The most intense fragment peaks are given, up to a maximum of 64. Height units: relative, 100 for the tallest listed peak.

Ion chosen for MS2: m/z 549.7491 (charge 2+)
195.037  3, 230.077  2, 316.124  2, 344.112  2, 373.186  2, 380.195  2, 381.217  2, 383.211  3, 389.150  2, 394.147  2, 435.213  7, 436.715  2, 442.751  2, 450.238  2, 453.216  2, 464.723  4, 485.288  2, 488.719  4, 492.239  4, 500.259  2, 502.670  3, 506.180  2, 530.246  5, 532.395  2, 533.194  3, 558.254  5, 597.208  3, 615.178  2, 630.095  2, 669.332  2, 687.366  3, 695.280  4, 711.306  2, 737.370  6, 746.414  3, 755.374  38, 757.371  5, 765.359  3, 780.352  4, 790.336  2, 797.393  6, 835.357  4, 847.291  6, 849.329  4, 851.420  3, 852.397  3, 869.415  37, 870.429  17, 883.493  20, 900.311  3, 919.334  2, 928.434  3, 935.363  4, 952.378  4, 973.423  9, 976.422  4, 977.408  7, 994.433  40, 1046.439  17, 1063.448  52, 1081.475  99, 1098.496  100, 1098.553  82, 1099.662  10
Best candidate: DNNK(hib)C(cam)YAK (very likely)
Formula: C45H71N13O17S; Calculated mass: 1097.4812 Da; Organism: Mus musculus; Order not shown by the fragments: Y6-A7
Annotated peaks: 230.077 -> b(2)+; 316.124 -> a(3)+; 381.217 -> y(3)+; 435.213 -> y(6)++; 492.239 -> y(7)++; 558.254 -> b(4)+; 755.374 -> y(5)+; 852.397 -> y(6)-NH3+; 869.415 -> y(6)+; 935.363 -> b(7)-NH3+; 952.378 -> b(7)+; 1098.496 -> precursor+

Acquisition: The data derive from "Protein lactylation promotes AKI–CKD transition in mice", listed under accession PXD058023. The sample under study is from Mus musculus. Sample details: material: kidney. Proteolysis: trypsin. The instrument used was timsTOF Pro. Charge deconvolution was applied to those fragments whose charge was readable.